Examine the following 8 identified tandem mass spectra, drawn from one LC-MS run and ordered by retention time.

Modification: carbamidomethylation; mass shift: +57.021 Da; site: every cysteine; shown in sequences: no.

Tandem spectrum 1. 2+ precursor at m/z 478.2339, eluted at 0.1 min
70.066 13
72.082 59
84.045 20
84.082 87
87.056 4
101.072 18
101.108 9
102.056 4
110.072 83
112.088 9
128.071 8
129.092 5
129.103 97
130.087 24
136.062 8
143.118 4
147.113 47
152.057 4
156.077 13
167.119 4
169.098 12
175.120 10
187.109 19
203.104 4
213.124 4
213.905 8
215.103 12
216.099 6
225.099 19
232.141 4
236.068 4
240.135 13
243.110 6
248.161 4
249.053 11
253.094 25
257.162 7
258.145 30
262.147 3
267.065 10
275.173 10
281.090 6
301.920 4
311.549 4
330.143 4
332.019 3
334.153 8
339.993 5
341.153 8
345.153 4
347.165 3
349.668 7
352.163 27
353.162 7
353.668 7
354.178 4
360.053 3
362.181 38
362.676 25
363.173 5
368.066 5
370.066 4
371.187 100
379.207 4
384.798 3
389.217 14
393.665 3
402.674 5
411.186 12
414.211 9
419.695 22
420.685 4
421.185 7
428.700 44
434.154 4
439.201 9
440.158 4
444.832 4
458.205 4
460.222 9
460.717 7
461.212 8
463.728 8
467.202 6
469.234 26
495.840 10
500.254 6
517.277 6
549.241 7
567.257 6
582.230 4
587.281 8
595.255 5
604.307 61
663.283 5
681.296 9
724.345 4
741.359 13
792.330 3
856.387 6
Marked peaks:
147.113  y1 +K
275.173  y2 +Q
389.217  y3 +N
517.277  y4 +Q
604.307  y5 +S
741.359  y6 +H
371.187  y6^2+
856.387  y7 +D
428.700  y7^2+
215.103  b2 +VD
352.163  b3 +H
439.201  b4 +S
567.257  b5 +Q
681.296  b6 +N
341.153  b6^2+
129.103  y1-H2O
130.087  y1-NH3
257.162  y2-H2O
258.145  y2-NH3
500.254  y4-NH3
587.281  y5-NH3
724.345  y6-NH3
362.181  y6-H2O^2+
362.676  y6-NH3^2+
419.695  y7-H2O^2+
334.153  b3-H2O
421.185  b4-H2O
549.241  b5-H2O
663.283  b6-H2O
792.330  b7-NH3
187.109  a2
469.234  precursor-H2O^2+
216.099  int SQ
225.099  int HS
243.110  int QN
253.094  int DH
330.143  int SQN
467.202  int HSQN
72.082  V immonium
84.045  Q-NH3 immonium
84.082  K-NH3 immonium
87.056  N immonium
101.072  Q immonium
101.108  K immonium
110.072  H immonium
ID: VDHSQNQK - confident, 99%
Matched intensity: 76%; Organism: Homo sapiens; Stretches of unproven order: none

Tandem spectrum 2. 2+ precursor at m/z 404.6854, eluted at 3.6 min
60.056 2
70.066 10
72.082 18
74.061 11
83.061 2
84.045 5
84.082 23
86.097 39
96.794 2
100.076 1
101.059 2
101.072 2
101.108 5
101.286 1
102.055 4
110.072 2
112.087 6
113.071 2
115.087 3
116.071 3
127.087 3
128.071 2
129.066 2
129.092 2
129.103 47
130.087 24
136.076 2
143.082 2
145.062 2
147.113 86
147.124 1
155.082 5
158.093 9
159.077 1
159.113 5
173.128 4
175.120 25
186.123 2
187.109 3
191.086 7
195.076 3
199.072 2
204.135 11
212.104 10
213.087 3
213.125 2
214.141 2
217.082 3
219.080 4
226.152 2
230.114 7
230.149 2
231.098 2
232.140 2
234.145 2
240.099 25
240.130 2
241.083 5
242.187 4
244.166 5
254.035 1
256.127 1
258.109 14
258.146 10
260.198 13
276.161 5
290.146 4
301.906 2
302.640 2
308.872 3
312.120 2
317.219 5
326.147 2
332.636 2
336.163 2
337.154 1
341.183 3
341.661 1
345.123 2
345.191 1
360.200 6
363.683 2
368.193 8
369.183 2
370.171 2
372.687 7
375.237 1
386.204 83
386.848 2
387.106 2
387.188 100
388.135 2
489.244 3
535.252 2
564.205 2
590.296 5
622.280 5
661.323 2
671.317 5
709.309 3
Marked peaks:
175.120  y1 +R
232.140  y2 +G
360.200  y3 +Q
489.244  y4 +E
590.296  y5 +T
661.323  y6 +A
219.080  b2 +M[+15.9949]A
158.093  y1-NH3
155.082  b2-CH4SO
191.086  a2
372.687  precursor-CH4SO^2+
74.061  T immonium
84.045  E-H2O immonium
101.072  Q immonium
102.055  E immonium
112.087  R-NH3 immonium
ID: M[+15.9949]ATEQGR - probable, 90%
Matched intensity: 13%; Organism: Homo sapiens; Stretches of unproven order: none

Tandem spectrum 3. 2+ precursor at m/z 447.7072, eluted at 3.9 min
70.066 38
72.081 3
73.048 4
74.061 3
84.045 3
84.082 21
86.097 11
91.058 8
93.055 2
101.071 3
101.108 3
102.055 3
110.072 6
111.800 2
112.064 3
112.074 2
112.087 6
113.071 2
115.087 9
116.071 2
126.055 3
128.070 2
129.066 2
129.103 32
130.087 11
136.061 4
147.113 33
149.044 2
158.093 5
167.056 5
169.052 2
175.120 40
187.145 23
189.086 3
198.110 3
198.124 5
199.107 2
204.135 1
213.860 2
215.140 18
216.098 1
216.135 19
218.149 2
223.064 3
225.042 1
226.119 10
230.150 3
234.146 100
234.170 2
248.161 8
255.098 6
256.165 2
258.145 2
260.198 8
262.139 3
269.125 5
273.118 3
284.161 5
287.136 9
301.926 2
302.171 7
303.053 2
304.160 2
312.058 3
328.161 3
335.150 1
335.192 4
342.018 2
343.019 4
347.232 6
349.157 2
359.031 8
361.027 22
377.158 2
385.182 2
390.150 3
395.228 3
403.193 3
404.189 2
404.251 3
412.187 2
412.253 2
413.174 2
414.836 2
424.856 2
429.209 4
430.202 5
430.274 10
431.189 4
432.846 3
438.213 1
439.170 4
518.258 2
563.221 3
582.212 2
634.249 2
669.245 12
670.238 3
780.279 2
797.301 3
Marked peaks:
147.113  y1 +K
518.258  y5
328.161  y6^2+ +H
377.158  b3 +[-17.0265]-QQH
563.221  b5 +GE
129.103  y1-H2O
130.087  y1-NH3
84.045  a1
84.082  K-NH3 immonium
101.071  Q immonium
101.108  K immonium
102.055  E immonium
110.072  H immonium
ID: [-17.0265]-QQHGEANK - probable, 90%
Matched intensity: 18%; Organism: Homo sapiens; Stretches of unproven order: Q1-Q2, G4-E5, A6-N7

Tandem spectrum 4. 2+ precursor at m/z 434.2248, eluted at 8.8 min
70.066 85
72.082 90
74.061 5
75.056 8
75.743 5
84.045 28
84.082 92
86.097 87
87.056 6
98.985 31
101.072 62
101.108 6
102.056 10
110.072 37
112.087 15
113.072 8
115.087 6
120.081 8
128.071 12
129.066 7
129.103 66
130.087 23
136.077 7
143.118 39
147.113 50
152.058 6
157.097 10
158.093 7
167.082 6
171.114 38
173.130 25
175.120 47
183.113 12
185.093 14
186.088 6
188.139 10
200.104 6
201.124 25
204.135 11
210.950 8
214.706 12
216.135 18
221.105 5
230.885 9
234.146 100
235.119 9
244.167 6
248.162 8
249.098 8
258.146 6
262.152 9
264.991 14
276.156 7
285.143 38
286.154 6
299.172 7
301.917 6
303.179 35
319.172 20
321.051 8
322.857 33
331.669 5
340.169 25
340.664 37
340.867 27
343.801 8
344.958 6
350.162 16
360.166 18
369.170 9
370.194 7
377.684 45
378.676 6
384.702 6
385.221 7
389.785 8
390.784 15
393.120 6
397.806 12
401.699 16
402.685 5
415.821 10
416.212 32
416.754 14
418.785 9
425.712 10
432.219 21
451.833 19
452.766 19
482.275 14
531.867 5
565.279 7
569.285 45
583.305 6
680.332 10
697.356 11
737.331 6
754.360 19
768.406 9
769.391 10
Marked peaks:
175.120  y1 +R
303.179  y2 +Q
432.219  y3 +E
569.285  y4 +H
285.143  y4^2+
754.360  y6 +GQ
377.684  y6^2+
171.114  b2 +LG
299.172  b3 +Q
565.279  b5 +HE
158.093  y1-NH3
286.154  y2-NH3
340.169  y5-H2O^2+
340.664  y5-NH3^2+
737.331  y6-NH3
369.170  y6-NH3^2+
143.118  a2
425.712  precursor-NH3^2+
84.045  E-H2O immonium
86.097  L/I immonium
101.072  Q immonium
102.056  E immonium
110.072  H immonium
112.087  R-NH3 immonium
ID: LGQHEQR - confident, 99%
Matched intensity: 35%; Organism: Homo sapiens; Stretches of unproven order: none

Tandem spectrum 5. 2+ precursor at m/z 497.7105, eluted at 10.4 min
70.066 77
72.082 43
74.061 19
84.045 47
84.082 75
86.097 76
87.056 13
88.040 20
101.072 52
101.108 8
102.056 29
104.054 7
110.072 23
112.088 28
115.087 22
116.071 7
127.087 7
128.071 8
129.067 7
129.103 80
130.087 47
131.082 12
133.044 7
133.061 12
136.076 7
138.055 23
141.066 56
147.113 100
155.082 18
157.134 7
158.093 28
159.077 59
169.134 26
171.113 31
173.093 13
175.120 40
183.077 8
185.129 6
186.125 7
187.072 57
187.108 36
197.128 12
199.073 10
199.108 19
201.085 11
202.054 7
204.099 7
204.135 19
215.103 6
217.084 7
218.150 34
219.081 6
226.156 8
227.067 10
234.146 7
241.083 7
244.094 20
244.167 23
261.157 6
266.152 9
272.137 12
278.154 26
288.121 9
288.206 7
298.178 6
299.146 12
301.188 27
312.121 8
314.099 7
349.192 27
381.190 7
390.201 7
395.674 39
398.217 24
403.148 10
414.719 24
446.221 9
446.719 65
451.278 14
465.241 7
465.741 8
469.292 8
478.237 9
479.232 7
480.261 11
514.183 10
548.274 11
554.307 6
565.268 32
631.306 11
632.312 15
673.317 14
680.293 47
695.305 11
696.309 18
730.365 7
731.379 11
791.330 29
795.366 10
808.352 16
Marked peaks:
147.113  y1 +K
278.154  y2 +M
349.192  y3 +A
478.237  y4 +E
565.268  y5 +S
680.293  y6 +D
808.352  y7 +Q
187.072  b2 +AD
129.103  y1-H2O
130.087  y1-NH3
791.330  y7-NH3
395.674  y7-H2O^2+
159.077  a2
288.121  int SEA
403.148  int DSEA
84.045  E-H2O immonium
84.082  K-NH3 immonium
88.040  D immonium
101.072  Q immonium
101.108  K immonium
102.056  E immonium
104.054  M immonium
ID: ADQDSEAMK - confident, 99%
Matched intensity: 39%; Organism: Homo sapiens; Stretches of unproven order: A1-D2

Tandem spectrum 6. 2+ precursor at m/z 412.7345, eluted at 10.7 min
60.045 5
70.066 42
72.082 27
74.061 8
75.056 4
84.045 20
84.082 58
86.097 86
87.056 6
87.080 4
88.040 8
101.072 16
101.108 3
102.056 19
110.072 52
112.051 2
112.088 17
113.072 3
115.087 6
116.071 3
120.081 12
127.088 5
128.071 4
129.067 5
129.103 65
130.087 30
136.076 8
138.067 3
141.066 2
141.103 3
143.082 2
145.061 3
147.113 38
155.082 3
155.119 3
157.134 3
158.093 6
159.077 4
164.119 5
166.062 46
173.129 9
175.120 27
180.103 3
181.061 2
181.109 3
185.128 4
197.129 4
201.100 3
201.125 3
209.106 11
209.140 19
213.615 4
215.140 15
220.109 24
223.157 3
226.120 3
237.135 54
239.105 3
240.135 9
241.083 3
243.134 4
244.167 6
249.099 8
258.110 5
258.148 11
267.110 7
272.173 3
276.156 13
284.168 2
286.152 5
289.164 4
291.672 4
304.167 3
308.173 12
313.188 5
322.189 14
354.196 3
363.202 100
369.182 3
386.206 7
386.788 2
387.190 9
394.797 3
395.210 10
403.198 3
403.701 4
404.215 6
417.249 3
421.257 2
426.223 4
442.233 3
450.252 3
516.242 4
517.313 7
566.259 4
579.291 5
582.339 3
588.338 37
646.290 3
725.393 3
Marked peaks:
147.113  y1 +K
276.156  y2 +E
404.215  y3 +Q
588.338  y5 +AL
725.393  y6 +H
363.202  y6^2+
237.135  b2 +VH
308.173  b3 +A
421.257  b4 +L
129.103  y1-H2O
130.087  y1-NH3
258.148  y2-H2O
386.206  y3-H2O
387.190  y3-NH3
354.196  y6-H2O^2+
209.140  a2
157.134  int AL-CO
181.109  int HA-CO
185.128  int AL
209.106  int HA
258.110  int QE
313.188  int ALQ
322.189  int HAL
442.233  int ALQE
72.082  V immonium
84.045  E-H2O immonium
84.082  K-NH3 immonium
86.097  L/I immonium
101.072  Q immonium
101.108  K immonium
102.056  E immonium
110.072  H immonium
ID: VHALQEK - confident, 99%
Matched intensity: 63%; Organism: Homo sapiens; Stretches of unproven order: none

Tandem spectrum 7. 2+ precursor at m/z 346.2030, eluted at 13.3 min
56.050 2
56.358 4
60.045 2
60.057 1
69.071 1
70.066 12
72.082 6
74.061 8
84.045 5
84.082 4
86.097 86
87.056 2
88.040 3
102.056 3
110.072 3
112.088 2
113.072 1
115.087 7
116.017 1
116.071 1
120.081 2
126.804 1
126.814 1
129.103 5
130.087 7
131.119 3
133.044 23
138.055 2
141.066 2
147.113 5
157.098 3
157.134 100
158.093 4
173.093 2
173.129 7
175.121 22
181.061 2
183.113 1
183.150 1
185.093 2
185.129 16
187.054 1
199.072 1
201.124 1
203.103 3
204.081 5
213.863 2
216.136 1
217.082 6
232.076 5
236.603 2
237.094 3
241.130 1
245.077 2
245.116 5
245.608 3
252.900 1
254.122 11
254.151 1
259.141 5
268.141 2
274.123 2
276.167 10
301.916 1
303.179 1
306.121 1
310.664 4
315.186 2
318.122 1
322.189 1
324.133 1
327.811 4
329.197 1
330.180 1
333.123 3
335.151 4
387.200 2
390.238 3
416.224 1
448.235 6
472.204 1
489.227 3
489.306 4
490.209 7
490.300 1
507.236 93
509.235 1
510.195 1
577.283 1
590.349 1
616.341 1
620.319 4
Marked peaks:
147.113  y1 +K
390.238  y4 +GSV
489.306  y5 +V
590.349  y6 +T
203.103  b2 +TT
129.103  y1-H2O
130.087  y1-NH3
185.093  b2-H2O
74.061  a1
60.045  S immonium
72.082  V immonium
84.082  K-NH3 immonium
ID: TTVGSVK - probable, 90%
Matched intensity: 9%; Organism: Homo sapiens; Stretches of unproven order: G4-V6

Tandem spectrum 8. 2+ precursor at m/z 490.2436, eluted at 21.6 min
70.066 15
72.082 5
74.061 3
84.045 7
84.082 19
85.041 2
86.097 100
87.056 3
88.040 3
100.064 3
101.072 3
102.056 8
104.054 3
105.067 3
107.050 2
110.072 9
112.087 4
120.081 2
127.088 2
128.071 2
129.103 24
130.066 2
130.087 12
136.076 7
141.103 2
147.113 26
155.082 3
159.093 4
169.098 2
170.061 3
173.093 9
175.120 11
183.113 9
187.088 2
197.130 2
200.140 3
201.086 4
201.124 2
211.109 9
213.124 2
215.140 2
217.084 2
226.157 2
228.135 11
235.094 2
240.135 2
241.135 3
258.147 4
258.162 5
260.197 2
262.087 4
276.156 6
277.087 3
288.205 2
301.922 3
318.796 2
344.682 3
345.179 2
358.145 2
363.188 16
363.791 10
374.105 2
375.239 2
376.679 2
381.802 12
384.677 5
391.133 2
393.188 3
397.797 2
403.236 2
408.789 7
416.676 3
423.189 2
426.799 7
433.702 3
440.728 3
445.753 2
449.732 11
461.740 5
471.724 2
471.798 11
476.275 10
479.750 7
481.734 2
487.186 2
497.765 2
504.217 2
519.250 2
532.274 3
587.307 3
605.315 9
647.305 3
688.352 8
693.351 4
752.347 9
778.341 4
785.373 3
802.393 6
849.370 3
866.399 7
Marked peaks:
147.113  y1 +K
276.156  y2 +E
363.188  y3 +S
476.275  y4 +L
605.315  y5 +E
752.347  y6 +M[+15.9949]
376.679  y6^2+
866.399  y7 +N
433.702  y7^2+
228.135  b2 +LN
504.217  b4 +M[+15.9949]E
129.103  y1-H2O
130.087  y1-NH3
258.147  y2-H2O
345.179  y3-H2O
587.307  y5-H2O
688.352  y6-CH4SO
344.682  y6-CH4SO^2+
802.393  y7-CH4SO
849.370  y7-NH3
211.109  b2-NH3
358.145  b3-NH3
487.186  b4-NH3
200.140  a2
481.734  precursor-NH3^2+
183.113  int LS-H2O
201.124  int LS
217.084  int SE
262.087  int NM[+15.9949]
277.087  int M[+15.9949]E
391.133  int NM[+15.9949]E
84.045  E-H2O immonium
84.082  K-NH3 immonium
86.097  L/I immonium
87.056  N immonium
102.056  E immonium
104.054  M immonium
ID: LNM[+15.9949]ELSEK - confident, 99%
Matched intensity: 58%; Organism: Homo sapiens; Stretches of unproven order: none

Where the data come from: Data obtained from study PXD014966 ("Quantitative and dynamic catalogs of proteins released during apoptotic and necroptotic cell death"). Organism of origin: Homo sapiens. Urea denaturation and sonication, DTT reduction, iodoacetamide alkylation, LysC/trypsin overnight digestion, C18 StageTip cleanup; label-free LC-MS/MS on Orbitrap instruments. The sample: time: 7 h; method: label-free. Cleavage enzyme: trypsin. The method of fragmentation was HCD.